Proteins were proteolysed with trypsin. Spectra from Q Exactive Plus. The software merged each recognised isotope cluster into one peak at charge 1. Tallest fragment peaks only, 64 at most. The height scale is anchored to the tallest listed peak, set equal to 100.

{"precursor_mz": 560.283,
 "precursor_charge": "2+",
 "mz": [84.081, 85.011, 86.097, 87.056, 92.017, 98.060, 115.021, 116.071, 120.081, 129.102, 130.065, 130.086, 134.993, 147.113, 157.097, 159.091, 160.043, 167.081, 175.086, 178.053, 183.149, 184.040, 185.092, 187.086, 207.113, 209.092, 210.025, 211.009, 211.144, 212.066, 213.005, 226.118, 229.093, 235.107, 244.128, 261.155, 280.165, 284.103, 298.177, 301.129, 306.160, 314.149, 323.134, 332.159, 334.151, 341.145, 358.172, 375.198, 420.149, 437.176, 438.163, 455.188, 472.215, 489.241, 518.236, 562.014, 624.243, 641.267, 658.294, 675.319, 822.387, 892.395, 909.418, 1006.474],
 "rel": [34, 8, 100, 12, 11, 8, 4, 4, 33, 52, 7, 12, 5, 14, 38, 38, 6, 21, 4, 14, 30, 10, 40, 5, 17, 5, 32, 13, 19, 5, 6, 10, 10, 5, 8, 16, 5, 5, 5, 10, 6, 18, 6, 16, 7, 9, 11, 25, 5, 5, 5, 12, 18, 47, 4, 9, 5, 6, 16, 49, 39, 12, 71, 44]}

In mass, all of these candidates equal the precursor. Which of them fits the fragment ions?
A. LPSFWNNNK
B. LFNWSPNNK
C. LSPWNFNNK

Answer: A (LPSFWNNNK). b and y ion matches: 10 for A, 4 for B and 6 for C.

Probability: 99%
Fragment assignments:
84.08: imm(K-NH3)
86.10: imm(L/I)
87.06: imm(N)
120.08: imm(F)
129.10: y1-H2O
130.09: y1-NH3
147.11: y1
157.10: internal PS-CO
159.09: imm(W)
167.08: internal PS-H2O
183.15: a2
185.09: internal PS
207.11: internal SF-CO
211.14: b2
229.09: internal NN
235.11: internal SF
244.13: y2-NH3
261.16: y2
280.17: b3-H2O
298.18: b3
301.13: internal WN
314.15: internal PSF-H2O
332.16: internal PSF
358.17: y3-NH3
375.20: y3
472.22: y4-NH3
489.24: y4
518.24: internal PSFW
658.29: y5-NH3
675.32: y5
822.39: y6
892.40: y7-NH3
909.42: y7
1006.47: y8